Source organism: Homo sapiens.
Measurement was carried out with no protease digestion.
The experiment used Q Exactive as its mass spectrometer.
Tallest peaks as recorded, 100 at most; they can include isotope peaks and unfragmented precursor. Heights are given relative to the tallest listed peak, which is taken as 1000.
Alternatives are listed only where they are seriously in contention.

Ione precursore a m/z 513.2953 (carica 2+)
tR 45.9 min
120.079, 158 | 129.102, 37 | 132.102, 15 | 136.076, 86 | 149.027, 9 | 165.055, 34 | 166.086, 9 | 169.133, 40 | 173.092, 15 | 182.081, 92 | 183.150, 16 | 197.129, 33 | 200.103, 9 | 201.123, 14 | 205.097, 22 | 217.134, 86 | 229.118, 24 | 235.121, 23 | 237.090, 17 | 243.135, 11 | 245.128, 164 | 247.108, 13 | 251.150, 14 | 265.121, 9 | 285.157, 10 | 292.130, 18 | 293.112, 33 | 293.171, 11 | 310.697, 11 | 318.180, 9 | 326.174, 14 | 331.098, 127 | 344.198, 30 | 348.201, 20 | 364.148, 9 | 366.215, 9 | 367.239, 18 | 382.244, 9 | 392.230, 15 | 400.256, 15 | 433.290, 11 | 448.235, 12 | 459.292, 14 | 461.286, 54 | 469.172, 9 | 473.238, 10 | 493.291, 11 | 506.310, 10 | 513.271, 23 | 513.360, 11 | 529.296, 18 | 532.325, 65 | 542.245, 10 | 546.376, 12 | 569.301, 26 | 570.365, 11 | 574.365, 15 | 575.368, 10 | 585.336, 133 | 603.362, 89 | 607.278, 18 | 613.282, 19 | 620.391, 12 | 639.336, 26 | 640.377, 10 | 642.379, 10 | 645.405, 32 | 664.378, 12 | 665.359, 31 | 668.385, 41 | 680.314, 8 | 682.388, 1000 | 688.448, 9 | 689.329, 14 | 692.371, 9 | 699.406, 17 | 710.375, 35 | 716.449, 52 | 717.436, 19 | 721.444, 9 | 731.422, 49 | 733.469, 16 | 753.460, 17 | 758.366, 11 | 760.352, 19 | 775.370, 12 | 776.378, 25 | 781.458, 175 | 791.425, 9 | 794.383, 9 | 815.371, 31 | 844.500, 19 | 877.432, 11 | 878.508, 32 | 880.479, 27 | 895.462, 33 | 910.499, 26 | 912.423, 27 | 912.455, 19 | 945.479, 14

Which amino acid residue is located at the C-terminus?
L/I (leucine or isoleucine).

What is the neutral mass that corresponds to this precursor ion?
1024.576 Da, i.e. (m/z − 1.00728) × 2.

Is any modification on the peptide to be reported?
Negative.

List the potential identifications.
FPVPPERAL
Estimated confidence: secure

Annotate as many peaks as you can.
imm. F at 120.079, y1 at 132.102, int(PV-CO) at 169.133, int(PV) at 197.129, a2 at 217.134, b2 at 245.128, y5++ at 293.171, b3 at 344.198, y5 at 585.336, y6-H2O at 664.378, y6-NH3 at 665.359, y6 at 682.388, y7 at 781.458, y8 at 878.508

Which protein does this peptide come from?
Membrane-associated phosphatidylinositol transfer protein 1 (PITPNM1, O00562), residues 983 to 991.

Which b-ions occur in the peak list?
b2 and b3.

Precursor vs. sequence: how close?
The calculated m/z equals 513.2926; accordingly, the error equals +5.3 ppm.